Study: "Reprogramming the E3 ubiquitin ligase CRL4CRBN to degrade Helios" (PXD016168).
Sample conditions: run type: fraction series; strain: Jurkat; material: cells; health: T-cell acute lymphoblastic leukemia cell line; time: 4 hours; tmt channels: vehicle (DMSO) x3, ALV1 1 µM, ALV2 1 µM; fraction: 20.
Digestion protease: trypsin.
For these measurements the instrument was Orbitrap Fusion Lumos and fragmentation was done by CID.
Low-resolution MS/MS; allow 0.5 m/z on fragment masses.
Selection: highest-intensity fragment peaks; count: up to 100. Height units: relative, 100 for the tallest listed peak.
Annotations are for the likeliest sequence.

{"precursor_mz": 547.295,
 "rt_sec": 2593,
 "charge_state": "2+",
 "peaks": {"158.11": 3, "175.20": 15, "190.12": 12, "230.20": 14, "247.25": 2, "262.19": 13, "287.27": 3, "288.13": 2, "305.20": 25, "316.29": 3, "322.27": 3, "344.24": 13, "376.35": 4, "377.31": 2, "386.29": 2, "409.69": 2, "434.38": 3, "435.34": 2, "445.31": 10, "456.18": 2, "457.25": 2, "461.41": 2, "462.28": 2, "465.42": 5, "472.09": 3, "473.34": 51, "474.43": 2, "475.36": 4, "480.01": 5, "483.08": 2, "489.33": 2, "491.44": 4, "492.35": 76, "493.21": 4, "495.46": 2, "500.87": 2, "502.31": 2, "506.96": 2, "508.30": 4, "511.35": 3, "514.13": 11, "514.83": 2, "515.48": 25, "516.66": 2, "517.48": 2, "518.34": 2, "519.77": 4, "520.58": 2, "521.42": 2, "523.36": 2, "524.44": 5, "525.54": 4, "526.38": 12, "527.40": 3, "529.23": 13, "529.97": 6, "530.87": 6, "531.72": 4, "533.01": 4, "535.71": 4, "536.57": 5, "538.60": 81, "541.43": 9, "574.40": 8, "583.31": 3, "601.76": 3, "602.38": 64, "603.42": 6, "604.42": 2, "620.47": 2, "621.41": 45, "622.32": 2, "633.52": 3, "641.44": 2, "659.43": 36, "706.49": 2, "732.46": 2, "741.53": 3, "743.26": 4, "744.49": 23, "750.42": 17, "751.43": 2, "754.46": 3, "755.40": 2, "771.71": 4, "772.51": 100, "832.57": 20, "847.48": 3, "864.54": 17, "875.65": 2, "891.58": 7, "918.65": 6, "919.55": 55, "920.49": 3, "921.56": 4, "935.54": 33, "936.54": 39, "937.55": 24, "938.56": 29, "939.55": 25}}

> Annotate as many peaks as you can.
175.20 y1 +R, 322.27 y2 +F, 435.34 y3 +I, 492.35 y4 +G, 621.41 y5 +E, 750.42 y6 +E, 344.24 b1 +(tmt)-N, 473.34 b2 +E, 602.38 b3 +E, 659.43 b4 +G, 772.51 b5 +I, 919.55 b6 +F, 305.20 y2-NH3, 475.36 y4-NH3, 732.46 y6-H2O, 754.46 b5-H2O, 316.29 a1, 445.31 a2, 574.40 a3, 744.49 a5, 891.58 a6, 538.60 precursor-H2O²⁺, 474.43 b2 M+1, 493.21 y4 M+1, 622.32 y5 M+1, 751.43 y6 M+1, 920.49 b6 M+1

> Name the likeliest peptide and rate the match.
{"(tmt)-NEEGIFR": 0.99}

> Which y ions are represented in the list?
y1, y2, y3, y4, y5 and y6.

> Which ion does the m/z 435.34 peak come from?
The identity of the m/z 435.34 peak is y3: the last 3 residues (IFR), charge 1+.

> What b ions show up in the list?
b1, b2, b3, b4, b5 and b6.